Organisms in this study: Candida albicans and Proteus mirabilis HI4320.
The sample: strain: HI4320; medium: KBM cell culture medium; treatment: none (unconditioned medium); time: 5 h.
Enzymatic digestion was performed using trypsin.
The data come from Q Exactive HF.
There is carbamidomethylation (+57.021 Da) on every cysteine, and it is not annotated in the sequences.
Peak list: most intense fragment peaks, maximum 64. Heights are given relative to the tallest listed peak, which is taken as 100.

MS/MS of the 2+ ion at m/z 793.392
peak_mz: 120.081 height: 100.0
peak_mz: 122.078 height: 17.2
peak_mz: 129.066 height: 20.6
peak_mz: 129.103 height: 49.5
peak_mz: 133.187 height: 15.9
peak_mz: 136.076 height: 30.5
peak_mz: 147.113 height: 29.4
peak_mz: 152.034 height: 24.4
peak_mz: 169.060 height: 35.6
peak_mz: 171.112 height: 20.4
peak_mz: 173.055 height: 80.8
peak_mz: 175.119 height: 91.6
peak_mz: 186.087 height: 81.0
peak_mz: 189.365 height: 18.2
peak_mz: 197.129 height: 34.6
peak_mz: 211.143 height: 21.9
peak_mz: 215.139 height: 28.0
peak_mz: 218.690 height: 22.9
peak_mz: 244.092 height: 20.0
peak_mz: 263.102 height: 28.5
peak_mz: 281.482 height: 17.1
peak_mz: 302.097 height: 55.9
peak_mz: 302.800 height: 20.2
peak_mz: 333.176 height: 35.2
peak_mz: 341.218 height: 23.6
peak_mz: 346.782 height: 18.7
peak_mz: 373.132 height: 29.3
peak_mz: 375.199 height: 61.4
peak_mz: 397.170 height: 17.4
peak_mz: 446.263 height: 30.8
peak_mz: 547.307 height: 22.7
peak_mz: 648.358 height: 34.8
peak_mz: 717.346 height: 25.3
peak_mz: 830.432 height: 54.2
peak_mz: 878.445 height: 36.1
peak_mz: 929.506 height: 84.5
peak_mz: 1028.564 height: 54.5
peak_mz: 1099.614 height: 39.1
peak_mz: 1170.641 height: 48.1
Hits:
  GQFDFLTETTLGEK (prob. 0.99)
Elemental formula: C71H108N16O25 | Theoretical neutral mass: 1584.7672 Da | Intensity explained: 31% | Cleavages seen: 7 of 13 | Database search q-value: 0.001 | Taxon: Proteus mirabilis
Assignments: 120.081 -> F immonium; 129.103 -> y_1-H2O; 147.113 -> y_1; 169.060 -> b_2-NH3; 186.087 -> b_2; 333.176 -> y_3; 446.263 -> y_4; 547.307 -> y_5; 648.358 -> y_6; 878.445 -> y_8
Probable second peptide in the scan: GDEIAAVVLQVDAER [z=2] - 173.055 -> b_2; 175.119 -> y_1; 302.097 -> b_3; 375.199 -> y_3; 830.432 -> y_7; 929.506 -> y_8; 1099.614 -> y_10; 1170.641 -> y_11